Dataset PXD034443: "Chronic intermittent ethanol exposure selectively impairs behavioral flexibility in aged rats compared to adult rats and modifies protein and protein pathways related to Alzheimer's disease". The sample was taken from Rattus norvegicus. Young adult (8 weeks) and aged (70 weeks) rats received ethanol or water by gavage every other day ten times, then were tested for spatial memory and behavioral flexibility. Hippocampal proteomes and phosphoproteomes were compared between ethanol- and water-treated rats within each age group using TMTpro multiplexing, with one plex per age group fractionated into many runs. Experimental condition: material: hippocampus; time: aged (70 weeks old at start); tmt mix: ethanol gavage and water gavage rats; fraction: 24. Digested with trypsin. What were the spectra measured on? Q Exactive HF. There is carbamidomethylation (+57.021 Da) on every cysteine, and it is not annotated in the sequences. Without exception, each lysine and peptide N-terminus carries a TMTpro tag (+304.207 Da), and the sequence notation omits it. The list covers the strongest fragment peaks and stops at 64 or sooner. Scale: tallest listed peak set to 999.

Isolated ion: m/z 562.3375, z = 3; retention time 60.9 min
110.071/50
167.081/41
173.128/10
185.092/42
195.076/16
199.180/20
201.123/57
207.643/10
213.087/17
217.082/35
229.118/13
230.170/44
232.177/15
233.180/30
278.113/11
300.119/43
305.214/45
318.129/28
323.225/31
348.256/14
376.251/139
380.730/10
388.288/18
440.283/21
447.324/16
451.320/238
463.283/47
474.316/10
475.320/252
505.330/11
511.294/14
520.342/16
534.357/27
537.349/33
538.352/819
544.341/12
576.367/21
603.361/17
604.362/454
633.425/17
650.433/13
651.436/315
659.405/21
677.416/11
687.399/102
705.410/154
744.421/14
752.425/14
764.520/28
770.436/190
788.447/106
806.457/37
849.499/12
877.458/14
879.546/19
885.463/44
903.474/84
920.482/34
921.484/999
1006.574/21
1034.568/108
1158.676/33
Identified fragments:
mz,ion
451.32,y1
538.35,y2
651.44,y3
764.52,y4
879.55,y5
376.25,b1
475.32,b2
604.36,b3
705.41,b4
806.46,b5
921.48,b6
1034.57,b7
520.34,y2-18
633.43,y3-18
687.40,b4-18
788.45,b5-18
903.47,b6-18
348.26,a1
447.32,a2
576.37,a3
677.42,a4
1006.57,a7
173.13,int IS-28
201.12,int IS
217.08,int TD
229.12,int VE
300.12,int TTD-18
318.13,int TTD
305.21,tag ion
Suggested sequence: AVETTDIISK (prob. 99%)
Theoretical neutral mass: 1683.9904 Da; Error: +0.2 ppm; Intensity explained: 82%; Bond coverage: 9 of 9; Neutral mass: 1683.991 Da